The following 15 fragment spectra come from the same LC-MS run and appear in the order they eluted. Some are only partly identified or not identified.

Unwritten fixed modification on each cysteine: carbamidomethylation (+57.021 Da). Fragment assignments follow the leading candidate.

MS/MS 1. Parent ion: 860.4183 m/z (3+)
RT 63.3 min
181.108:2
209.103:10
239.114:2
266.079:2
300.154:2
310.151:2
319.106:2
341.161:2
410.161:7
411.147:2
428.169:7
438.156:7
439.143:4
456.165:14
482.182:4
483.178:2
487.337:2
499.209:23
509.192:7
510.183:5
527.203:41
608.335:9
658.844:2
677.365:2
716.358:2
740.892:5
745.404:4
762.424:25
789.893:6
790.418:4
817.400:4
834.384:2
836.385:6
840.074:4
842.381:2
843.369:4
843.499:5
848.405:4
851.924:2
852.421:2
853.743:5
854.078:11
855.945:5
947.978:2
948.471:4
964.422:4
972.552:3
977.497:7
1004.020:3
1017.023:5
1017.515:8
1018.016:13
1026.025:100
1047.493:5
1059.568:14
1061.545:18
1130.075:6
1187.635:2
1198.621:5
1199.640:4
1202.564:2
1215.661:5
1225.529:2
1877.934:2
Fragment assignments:
438.156 b4-H2O
509.192 b5-H2O
790.418 y15(2+)
853.743 precursor-H2O(3+)
854.078 precursor-NH3(3+)
855.945 y16(2+)
977.497 y18(2+)
1017.023 y19-H2O(2+)
1017.515 y19-NH3(2+)
1018.016 y19-NH3(2+) iso1
1026.025 y19(2+)
1061.545 y20(2+)
1130.075 y21(2+)
Top hit: CGTHAPGWMDGNHPTVADGIVTRK via the M+2 peak 0.90

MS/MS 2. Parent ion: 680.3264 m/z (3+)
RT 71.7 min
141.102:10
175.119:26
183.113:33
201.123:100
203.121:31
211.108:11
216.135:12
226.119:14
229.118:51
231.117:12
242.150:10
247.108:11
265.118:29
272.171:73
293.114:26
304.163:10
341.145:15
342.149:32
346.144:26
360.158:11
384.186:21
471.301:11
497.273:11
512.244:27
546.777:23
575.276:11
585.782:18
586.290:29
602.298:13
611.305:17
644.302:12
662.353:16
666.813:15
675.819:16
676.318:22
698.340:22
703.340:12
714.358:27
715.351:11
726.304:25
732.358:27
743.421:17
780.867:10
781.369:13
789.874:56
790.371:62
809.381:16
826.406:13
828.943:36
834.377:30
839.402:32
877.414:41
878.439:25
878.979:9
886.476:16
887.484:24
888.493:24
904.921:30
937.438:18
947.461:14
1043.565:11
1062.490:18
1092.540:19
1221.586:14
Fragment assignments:
175.119 y1
201.123 a2
203.121 internal VM-CO
211.108 b2-H2O
216.135 internal SK
229.118 b2
231.117 internal VM
272.171 y2
342.149 b3-H2O
346.144 internal MVD
360.158 b3
384.186 y3-NH3
546.777 y9(2+)
586.290 y5
602.298 y10-H2O(2+)
611.305 y10(2+)
666.813 y11-H2O(2+)
675.819 y11(2+)
676.318 y11(2+) iso1
714.358 y6
732.358 y12(2+)
780.867 y13-H2O(2+)
781.369 y13-NH3(2+)
789.874 y13(2+)
790.371 y13(2+) iso1
839.402 y14(2+)
877.414 y7
904.921 y15(2+)
1092.540 y9
1221.586 y10
Top hit: EVMVDLEESKYQNAEPR via the M+2 peak 0.99

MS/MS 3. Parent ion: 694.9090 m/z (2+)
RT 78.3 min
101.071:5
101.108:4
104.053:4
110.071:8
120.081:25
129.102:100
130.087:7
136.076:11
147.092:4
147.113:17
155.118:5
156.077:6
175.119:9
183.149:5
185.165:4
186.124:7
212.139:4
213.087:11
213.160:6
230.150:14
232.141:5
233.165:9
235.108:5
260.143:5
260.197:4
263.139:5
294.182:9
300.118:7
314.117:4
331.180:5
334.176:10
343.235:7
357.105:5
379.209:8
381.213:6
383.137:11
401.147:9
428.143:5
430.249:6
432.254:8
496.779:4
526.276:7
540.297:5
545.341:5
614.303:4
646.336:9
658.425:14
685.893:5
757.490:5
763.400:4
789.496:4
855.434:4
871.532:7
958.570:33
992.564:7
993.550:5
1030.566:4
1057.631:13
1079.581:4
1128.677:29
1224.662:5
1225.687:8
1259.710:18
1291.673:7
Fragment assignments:
101.108 a1
104.053 imm M
175.119 y1
260.143 b2
331.180 b3
430.249 b4
432.254 y4
545.341 y5
614.303 b6-NH3
658.425 y6
685.893 precursor-NH3(2+)
757.490 y7
871.532 y8
958.570 y9
1057.631 y10
1128.677 y11
1259.710 y12
Top hit: KMAVSNVLISGLR via the M+1 peak 0.99

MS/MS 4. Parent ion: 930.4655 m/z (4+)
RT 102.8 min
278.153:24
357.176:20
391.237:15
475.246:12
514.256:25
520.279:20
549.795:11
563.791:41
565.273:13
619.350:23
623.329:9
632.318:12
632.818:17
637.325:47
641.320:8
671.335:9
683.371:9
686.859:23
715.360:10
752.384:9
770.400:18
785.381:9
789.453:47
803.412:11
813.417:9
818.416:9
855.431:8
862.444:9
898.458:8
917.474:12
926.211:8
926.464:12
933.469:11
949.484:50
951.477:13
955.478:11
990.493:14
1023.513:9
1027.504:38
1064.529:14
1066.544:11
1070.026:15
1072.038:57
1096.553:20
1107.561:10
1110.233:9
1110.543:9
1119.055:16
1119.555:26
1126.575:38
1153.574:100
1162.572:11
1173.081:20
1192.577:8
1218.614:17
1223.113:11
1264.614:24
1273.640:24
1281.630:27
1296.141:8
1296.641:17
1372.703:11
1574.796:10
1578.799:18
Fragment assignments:
278.153 y2
357.176 b3
391.237 y3
475.246 y8(2+)
514.256 b9(2+)
520.279 y4
563.791 b10(2+)
565.273 internal PHSKD
619.350 y5
632.318 y11-H2O(2+)
632.818 y11-H2O(2+) iso1
637.325 b11(2+)
641.320 y11(2+)
671.335 internal PKTSQE
683.371 b6
686.859 b12(2+)
752.384 b13(2+)
770.400 b7
789.453 y7
855.431 b23(3+)
898.458 b8
949.484 y8
1023.513 y18(2+)
1027.504 b9
1070.026 b19(2+)
1072.038 y19(2+)
1096.553 y9
1107.561 y20(2+)
1126.575 b10
1153.574 y10
1173.081 y21(2+)
1218.614 b22(2+)
1264.614 y11-NH3
1273.640 b11
1281.630 y11
1296.141 y23(2+)
1296.641 y23(2+) iso1
1372.703 b12
1574.796 b14
1578.799 y14
Top hit: IENPKTSQEVFVMAPHSKDPSIQGFCGIVEIMK via the M+2 peak 0.99

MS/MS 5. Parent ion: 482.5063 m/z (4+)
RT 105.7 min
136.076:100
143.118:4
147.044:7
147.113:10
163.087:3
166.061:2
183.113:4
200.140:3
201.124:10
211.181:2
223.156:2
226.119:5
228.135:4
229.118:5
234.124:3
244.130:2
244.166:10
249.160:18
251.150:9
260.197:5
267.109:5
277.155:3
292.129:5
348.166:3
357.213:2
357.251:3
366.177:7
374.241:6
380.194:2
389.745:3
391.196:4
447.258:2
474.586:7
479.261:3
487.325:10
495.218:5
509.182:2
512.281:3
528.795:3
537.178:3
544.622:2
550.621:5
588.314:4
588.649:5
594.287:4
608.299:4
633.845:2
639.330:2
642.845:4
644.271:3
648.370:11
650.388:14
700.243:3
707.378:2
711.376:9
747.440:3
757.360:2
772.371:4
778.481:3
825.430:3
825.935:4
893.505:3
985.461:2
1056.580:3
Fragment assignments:
136.076 imm Y
147.113 y1
200.140 internal LN-CO
201.124 internal LD-CO
223.156 internal LH-CO
228.135 internal LN
229.118 internal LD
244.130 internal DK
244.166 y4(2+)
249.160 a2
251.150 internal LH
260.197 y2
267.109 internal HE
277.155 b2
357.213 y3-NH3
366.177 internal DLH
374.241 y3
380.194 internal LHE
389.745 y6(2+)
391.196 internal YLN
447.258 y7(2+)
474.586 y11(3+)
479.261 internal LDLH
487.325 y4
495.218 internal DLHE
512.281 y12(3+)
528.795 y8(2+)
550.621 y13(3+)
588.314 y14(3+)
588.649 y14(3+) iso1
633.845 y10-H2O(2+)
642.845 y10(2+)
650.388 y5
711.376 y11(2+)
778.481 y6
825.430 y13(2+)
825.935 y13(2+) iso1
893.505 y7
1056.580 y8
Top hit: YLDLHEVYDKYLNLK via the M+1 peak 0.99

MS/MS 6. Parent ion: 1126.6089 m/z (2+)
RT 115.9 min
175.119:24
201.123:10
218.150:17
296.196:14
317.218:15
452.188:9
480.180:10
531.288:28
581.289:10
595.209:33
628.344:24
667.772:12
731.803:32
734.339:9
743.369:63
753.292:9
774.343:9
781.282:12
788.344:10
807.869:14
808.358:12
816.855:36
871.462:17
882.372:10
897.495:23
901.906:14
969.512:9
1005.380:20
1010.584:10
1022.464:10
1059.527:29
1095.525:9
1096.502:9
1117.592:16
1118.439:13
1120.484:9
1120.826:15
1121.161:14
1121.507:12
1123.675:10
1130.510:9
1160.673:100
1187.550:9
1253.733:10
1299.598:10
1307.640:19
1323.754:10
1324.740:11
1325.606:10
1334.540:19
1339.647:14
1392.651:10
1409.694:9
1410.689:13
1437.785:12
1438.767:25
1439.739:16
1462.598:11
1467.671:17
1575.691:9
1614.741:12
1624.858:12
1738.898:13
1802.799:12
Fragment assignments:
201.123 b2
218.150 y2
296.196 b3-H2O
317.218 y3
897.495 y8
969.512 y17(2+)
1010.584 y9
1117.592 precursor-NH3(2+)
1123.675 y10
1323.754 y12
1438.767 y13
1624.858 y14
1738.898 y15
Top hit: LSLAQNWN(+0.98)AELLGHCLLVAK via the M+1 peak 0.80 or LSLAQNWNAELLGHCLLVAK via the M+2 peak 0.05 or anything else 0.15
A deamidated peptide is hard to tell from a heavier isotope of the unmodified one.

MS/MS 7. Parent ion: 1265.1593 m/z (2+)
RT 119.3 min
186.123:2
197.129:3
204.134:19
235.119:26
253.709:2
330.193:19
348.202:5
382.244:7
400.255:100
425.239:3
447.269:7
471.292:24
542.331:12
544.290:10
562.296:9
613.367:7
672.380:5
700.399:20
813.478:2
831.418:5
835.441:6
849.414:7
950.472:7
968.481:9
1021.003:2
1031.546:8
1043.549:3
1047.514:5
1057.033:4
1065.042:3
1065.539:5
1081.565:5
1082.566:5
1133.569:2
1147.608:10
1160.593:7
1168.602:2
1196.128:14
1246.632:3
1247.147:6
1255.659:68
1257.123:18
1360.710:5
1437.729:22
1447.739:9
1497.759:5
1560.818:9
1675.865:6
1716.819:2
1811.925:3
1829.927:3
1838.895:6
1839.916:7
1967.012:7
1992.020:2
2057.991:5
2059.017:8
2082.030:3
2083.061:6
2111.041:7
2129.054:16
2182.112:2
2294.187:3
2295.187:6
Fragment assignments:
186.123 y2-H2O
197.129 internal PV
204.134 y2
235.119 b2
330.193 b3-H2O
348.202 b3
382.244 y4-H2O
400.255 y4
425.239 internal PLVD
447.269 b4
471.292 y5
542.331 y6
544.290 b5-H2O
562.296 b5
613.367 y7
672.380 b6-H2O
700.399 y8
813.478 y9
835.441 b7-H2O
849.414 b15-H2O(2+)
950.472 b8-H2O
968.481 b8
1021.003 b19-NH3(2+)
1031.546 y11
1065.042 b20(2+)
1065.539 b20(2+) iso1
1081.565 b9
1082.566 b9 iso1
1147.608 y22(2+)
1160.593 y12
1168.602 b10
1196.128 y23(2+)
1255.659 precursor-H2O(2+)
1360.710 y14
1447.739 y15
1497.759 b13
1560.818 y16
1675.865 y17
1838.895 y18
1967.012 y19
2057.991 b19
2082.030 y20
2111.041 b20-H2O
2129.054 b20
2294.187 y22
2295.187 y22 iso1
Top hit: HPLVDKYDLSSLESMISAAAPVGK via the M+1 peak 0.99

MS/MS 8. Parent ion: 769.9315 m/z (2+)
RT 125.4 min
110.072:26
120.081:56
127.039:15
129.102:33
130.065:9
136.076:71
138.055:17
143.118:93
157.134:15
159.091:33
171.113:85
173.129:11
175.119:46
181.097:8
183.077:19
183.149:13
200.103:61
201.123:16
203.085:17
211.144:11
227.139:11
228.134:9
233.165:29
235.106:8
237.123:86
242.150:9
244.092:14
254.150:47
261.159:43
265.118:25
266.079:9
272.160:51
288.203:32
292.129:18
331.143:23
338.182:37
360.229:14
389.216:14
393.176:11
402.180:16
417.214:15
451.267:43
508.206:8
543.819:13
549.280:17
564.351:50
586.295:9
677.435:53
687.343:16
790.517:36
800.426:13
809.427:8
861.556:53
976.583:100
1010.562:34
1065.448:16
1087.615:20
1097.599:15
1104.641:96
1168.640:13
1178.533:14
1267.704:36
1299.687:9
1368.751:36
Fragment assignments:
136.076 imm Y
143.118 a2
171.113 b2
173.129 internal VT-CO
175.119 y1
201.123 internal VT
237.123 internal TY-CO
244.092 internal QD
254.150 b3-H2O
265.118 internal TY
272.160 b3
292.129 internal YQ
338.182 y2
393.176 internal TYQ
417.214 b4-H2O
451.267 y3
508.206 internal TYQD
543.819 y9-H2O(2+)
564.351 y4
677.435 y5
790.517 y6
861.556 y7
976.583 y8
1087.615 y9-NH3
1104.641 y9
1267.704 y10
1368.751 y11
Top hit: AVTYQDALLLLYR 0.99

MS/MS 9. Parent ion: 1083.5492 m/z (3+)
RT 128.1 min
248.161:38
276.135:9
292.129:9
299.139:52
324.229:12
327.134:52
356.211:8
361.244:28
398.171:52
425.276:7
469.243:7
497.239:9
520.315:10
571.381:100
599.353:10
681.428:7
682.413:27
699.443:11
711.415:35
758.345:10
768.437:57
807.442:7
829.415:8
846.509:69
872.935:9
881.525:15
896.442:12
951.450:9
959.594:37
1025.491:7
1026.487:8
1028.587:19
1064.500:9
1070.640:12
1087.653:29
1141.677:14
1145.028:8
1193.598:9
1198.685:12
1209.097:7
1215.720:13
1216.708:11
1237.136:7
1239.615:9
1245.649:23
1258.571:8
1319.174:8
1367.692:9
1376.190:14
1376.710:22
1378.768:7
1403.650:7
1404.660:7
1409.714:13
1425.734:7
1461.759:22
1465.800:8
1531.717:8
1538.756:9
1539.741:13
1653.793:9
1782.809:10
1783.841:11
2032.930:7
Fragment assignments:
248.161 y2
276.135 internal FQ
292.129 internal YQ
299.139 a2
324.229 internal PII
327.134 b2
361.244 y3
398.171 b3
425.276 internal PIIT
469.243 a4
497.239 b4
571.381 y5
599.353 y10-H2O(2+)
681.428 y6-H2O
682.413 y6-NH3
699.443 y6
758.345 b6
846.509 y7
951.450 b8-NH3
959.594 y8
1087.653 y9
1145.028 b19(2+)
1198.685 y10-NH3
1215.720 y10
1237.136 y21-NH3(2+)
1239.615 b10
1245.649 y21(2+)
1319.174 y22(2+)
1367.692 y23-NH3(2+)
1376.190 y23(2+)
1378.768 y11
1409.714 b12
1425.734 y24(2+)
1465.800 y12
1538.756 b13
1653.793 b14
2032.930 b17
Top hit: YYAVNFPLRDGIEDESYQQIFQPIITK via the M+1 peak 0.99

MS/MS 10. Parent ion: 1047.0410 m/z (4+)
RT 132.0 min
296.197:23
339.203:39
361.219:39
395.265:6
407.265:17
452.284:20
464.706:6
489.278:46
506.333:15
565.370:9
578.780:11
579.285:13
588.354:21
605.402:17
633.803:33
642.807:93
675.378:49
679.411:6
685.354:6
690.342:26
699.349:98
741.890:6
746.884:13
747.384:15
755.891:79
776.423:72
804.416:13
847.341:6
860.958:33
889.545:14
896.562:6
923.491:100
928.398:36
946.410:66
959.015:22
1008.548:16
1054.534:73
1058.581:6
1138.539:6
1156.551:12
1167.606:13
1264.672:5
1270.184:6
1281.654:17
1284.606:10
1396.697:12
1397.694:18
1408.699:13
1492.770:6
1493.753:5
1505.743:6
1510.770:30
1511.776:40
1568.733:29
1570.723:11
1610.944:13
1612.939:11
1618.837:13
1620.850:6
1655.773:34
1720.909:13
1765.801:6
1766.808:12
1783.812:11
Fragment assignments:
296.197 internal PVV
339.203 internal PIQ
361.219 y3
395.265 internal PVVV
407.265 internal PLPV
452.284 internal PIQI
464.706 b8-H2O(2+)
489.278 y4
506.333 internal PLPVV
565.370 internal PIQIL
578.780 b10(2+)
579.285 b10(2+) iso1
605.402 internal PLPVVV
633.803 b11-H2O(2+)
642.807 b11(2+)
675.378 y6
690.342 b12-H2O(2+)
699.349 b12(2+)
746.884 b13-H2O(2+)
747.384 b13-NH3(2+)
755.891 b13(2+)
776.423 y7
804.416 b14(2+)
847.341 b7
860.958 b15(2+)
923.491 y8
928.398 b8-H2O
946.410 b8
959.015 b17(2+)
1008.548 b18(2+)
1054.534 y9
1138.539 b10-H2O
1156.551 b10
1167.606 y10
1281.654 y11
1284.606 b11
1396.697 y12
1397.694 b12
1492.770 b13-H2O
1493.753 b13-NH3
1510.770 b13
1511.776 b13 iso1
1568.733 y14
1655.773 y15
1720.909 b15
1765.801 y16-H2O
1766.808 y16-NH3
1783.812 y16
Top hit: EHNNQHSVPIQILPLPVVVGNLQSGDDNLMFTSVQSVR via the M+3 peak 0.80 or EHNNQHSVPIQILPLPVVVGN(+0.98)LQSGDDNLMFTSVQSVR via the M+2 peak 0.20
A deamidated peptide is hard to tell from a heavier isotope of the unmodified one.

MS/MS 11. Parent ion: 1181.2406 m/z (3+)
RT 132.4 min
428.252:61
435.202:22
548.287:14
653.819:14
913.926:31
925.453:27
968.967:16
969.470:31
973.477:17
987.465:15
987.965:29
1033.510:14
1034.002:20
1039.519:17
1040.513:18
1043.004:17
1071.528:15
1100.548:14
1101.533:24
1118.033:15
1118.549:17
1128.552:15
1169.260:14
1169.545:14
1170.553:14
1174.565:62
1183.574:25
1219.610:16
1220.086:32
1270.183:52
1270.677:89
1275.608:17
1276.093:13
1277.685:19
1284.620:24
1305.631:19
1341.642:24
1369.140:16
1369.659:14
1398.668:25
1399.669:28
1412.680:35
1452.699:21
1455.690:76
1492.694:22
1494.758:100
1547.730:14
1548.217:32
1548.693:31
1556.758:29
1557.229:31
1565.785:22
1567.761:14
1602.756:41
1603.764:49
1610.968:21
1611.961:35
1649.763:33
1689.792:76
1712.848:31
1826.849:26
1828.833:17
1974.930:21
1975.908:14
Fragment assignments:
428.252 b4
435.202 y3
548.287 y4
913.926 y18(2+)
925.453 b16(2+)
968.967 b17(2+)
969.470 b17(2+) iso1
973.477 b9
987.465 y19(2+)
987.965 y19(2+) iso1
1033.510 b18-H2O(2+)
1034.002 b18-NH3(2+)
1039.519 y9
1101.533 b10
1169.545 b22-H2O(2+)
1174.565 precursor-NH3(3+)
1183.574 y11
1284.620 y12
1305.631 b12
1341.642 y13
1398.668 y14
1399.669 y14 iso1
1452.699 b13
1455.690 y15
1547.730 y29-NH3(2+)
1565.785 b14
1602.756 y16
1603.764 y16 iso1
1689.792 y17
1712.848 b15
1826.849 y18
Top hit: KLADQCSGLQGFFIFHSFGGGTGSGFSSLLMER via the M+3 peak 0.99

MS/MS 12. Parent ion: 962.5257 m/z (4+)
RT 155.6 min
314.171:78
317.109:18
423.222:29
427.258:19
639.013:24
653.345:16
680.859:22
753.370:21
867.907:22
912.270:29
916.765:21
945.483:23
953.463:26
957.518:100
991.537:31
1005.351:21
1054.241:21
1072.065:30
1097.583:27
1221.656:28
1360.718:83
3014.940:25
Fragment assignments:
314.171 b3
427.258 b4
680.859 y11(2+)
957.518 y16(2+)
1360.718 y11
Top hit: IAELEMGLLHLQQNIDIPEITLPIHQYITMMVK via the M+2 peak 0.55 or anything else 0.45

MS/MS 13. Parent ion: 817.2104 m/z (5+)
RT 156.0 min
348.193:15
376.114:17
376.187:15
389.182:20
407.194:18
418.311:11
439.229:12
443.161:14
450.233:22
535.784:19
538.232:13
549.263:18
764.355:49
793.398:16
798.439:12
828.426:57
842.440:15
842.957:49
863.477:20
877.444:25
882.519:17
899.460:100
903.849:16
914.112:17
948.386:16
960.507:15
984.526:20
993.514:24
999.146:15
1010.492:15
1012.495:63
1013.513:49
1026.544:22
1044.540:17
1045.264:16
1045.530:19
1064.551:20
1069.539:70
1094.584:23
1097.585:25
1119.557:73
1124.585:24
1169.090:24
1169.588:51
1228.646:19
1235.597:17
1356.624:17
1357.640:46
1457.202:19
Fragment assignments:
348.193 b6-H2O(2+)
439.229 internal STLH
450.233 b8(2+)
828.426 b7
899.460 b8
1012.495 y17(2+)
1119.557 y19(2+)
1169.090 y20(2+)
1169.588 y20(2+) iso1
1357.640 y11
Top hit: RLSEVQDALGVSLDEMVTIVESTLHSEAYTKEELCK via the M+2 peak 0.60 or anything else 0.40

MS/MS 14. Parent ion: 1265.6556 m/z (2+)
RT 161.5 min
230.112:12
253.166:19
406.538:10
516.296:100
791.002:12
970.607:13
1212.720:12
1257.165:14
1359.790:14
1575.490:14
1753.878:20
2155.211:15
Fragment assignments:
230.112 internal TQ
516.296 y4
1212.720 y10
1359.790 y11
Top hit: FLSSLTQYDDFLENVLKPLMR via the M+1 peak 0.60 or anything else 0.40

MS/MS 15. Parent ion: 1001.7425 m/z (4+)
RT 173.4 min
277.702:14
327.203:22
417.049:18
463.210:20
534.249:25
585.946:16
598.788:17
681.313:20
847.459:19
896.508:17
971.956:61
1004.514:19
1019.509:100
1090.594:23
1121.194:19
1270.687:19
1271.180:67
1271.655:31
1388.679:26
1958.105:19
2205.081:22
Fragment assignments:
327.203 b3
463.210 y4
534.249 y5
681.313 y6
896.508 b8
1019.509 y9
Top hit: NLVLVDELESLAPIMNCQIADLANEDTPQLFAACGR via the M+3 peak 0.45 or NLVLVDELESLAPIMNCQIADLAN(+0.98)EDTPQLFAACGR via the M+2 peak 0.05 or NLVLVDELESLAPIMN(+0.98)CQIADLANEDTPQLFAACGR via the M+2 peak 0.05 or anything else 0.45
A deamidated peptide is hard to tell from a heavier isotope of the unmodified one.

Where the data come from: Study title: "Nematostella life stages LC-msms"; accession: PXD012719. The sample was obtained from Nematostella vectensis. Digestion was done with trypsin. Fragmentation by HCD; spectra measured on Q Exactive.